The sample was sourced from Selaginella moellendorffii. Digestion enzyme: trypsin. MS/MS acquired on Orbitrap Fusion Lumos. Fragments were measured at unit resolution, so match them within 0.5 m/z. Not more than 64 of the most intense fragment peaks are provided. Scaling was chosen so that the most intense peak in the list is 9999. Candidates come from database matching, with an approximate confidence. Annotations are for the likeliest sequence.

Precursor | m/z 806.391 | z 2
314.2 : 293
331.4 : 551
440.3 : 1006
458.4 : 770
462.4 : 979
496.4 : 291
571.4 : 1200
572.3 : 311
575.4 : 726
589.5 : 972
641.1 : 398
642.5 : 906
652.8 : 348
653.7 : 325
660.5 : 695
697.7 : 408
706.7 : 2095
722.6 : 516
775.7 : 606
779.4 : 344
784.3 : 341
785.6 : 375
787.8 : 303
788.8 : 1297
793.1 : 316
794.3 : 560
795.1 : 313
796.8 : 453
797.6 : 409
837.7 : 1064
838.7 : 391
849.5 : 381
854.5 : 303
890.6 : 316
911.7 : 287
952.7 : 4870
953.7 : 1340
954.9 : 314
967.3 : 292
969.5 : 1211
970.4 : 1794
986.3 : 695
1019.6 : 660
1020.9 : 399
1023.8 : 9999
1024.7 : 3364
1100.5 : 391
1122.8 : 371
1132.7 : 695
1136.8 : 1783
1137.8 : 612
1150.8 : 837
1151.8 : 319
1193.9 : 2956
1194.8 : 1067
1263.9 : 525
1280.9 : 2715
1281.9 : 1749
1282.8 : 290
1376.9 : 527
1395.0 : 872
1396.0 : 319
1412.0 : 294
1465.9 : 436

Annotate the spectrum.
331.4 y3 +LAK | 462.4 y4 +M | 722.6 y6 +FL | 837.7 y7 +D | 952.7 y8 +D | 1023.8 y9 +A | 1136.8 y10 +L | 1193.9 y11 +G | 1280.9 y12 +S | 641.1 y12++ | 1412.0 y13 +M | 706.7 y13++ | 589.5 b6 | 660.5 b7 +A | 775.7 b8 +D | 890.6 b9 +D | 1150.8 b11 +FL | 458.4 b5-H2O | 571.4 b6-H2O | 642.5 b7-H2O | 1019.6 b10-H2O | 1132.7 b11-H2O | 1376.9 b13-H2O | 1122.8 a11 | 1395.0 b13 or y13-NH3 | 572.3 b6-H2O 13C | 838.7 y7 13C | 953.7 y8 13C | 1024.7 y9 13C | 1137.8 y10 13C | 1151.8 b11 13C | 1194.8 y11 13C | 1281.9 y12 13C

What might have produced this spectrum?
{"EAMSGLADDFLMLAK": "high"}

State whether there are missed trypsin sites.
None present.

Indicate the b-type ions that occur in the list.
b6, b7, b8, b9 and b11.

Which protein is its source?
2-oxoglutarate-iron(II)-dependent oxygenase (SELMODRAFT_452953, D8SKT3), residues 177 to 191; the same sequence is also encoded elsewhere (other genes: 1).

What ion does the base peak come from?
The ion y9 gives the peak at m/z 1023.8; it corresponds to the last 9 residues (ADDFLMLAK), charge 1+.